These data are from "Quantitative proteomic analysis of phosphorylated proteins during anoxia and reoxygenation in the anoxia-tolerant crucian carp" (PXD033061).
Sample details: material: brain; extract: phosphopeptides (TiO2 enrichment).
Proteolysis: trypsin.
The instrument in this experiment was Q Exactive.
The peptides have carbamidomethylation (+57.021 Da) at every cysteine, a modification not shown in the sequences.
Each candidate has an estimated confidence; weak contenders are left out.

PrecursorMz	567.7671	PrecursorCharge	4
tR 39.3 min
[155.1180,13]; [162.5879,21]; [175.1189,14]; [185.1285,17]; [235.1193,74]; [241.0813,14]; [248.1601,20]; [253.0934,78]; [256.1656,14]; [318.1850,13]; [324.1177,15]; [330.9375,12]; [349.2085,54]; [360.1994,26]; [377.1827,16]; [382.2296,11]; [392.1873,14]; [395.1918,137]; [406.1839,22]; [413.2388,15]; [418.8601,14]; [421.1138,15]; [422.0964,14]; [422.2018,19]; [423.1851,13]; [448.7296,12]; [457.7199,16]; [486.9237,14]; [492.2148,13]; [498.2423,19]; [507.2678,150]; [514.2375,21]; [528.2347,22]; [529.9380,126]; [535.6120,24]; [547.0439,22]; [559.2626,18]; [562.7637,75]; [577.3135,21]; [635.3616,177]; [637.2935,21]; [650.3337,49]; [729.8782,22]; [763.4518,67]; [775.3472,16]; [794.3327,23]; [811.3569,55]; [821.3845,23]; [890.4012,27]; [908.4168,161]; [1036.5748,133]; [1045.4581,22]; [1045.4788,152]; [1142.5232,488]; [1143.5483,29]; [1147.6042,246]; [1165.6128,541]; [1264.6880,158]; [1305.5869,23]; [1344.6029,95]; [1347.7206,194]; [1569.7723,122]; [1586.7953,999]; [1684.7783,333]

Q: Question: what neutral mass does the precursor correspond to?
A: It comes to 2267.039 Da, via (m/z − 1.00728) × 4.

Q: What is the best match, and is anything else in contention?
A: DHKTEEALAMPHSEDLDTTK
Estimated probability: 99%
Alternatives: nothing close

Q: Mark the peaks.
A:
248.1601,y2
253.0934,b2
256.1656,internal-ALA
349.2085,y3
406.1839,b7^2
498.2423,b9^2
514.2375,y9-H2O^2
562.7637,y10-H2O^2
577.3135,y5
637.2935,y11^2
794.3327,b7-NH3
811.3569,b7
821.3845,y7
890.4012,y8-H2O
908.4168,y8
1045.4788,y9
1142.5232,y10
1344.6029,y12

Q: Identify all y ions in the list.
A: y2, y3, y5, y7, y8, y9, y10, y11 and y12.